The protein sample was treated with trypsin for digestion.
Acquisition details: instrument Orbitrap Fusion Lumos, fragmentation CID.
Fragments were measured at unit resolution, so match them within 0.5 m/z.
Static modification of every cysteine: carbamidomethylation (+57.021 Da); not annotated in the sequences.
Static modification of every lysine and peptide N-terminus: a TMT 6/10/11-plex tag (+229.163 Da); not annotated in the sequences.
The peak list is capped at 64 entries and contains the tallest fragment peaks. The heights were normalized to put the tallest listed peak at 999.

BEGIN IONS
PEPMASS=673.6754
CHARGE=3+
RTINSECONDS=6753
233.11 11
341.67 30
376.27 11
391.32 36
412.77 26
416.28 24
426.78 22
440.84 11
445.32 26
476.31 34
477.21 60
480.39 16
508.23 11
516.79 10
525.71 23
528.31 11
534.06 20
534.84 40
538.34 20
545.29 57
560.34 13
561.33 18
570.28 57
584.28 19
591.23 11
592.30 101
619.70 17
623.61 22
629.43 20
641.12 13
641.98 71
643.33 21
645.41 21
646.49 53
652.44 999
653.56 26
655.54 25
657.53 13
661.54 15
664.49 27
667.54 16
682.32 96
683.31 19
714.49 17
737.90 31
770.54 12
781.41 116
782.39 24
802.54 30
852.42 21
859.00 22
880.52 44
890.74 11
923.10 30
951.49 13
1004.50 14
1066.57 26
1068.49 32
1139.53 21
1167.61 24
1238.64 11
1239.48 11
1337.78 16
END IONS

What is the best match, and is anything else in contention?
SQM[+15.9949]PYTDAVVHEIQR (0.99)

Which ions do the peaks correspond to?
416.28: y3
545.29: y4
682.32: y5
341.67: y5 2+
781.41: y6
391.32: y6 2+
880.52: y7
951.49: y8
476.31: y8 2+
1066.57: y9
534.06: y9 2+
1167.61: y10
445.32: b2
592.30: b3
852.42: b5
1068.49: b7
534.84: b7 2+
1139.53: b8
570.28: b8 2+
737.90: b11 2+
802.54: b12 2+
859.00: b13 2+
923.10: b14 2+
683.31: y5 13C
782.39: y6 13C

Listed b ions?
b2, b3, b5, b7, b8, b11, b12, b13 and b14.

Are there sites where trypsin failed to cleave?
No site was missed.

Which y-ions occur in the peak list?
y3, y4, y5, y6, y7, y8, y9 and y10.

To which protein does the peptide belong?
Cytochrome P450 2C11 (Cyp2c11, P08683), residues 343 to 357.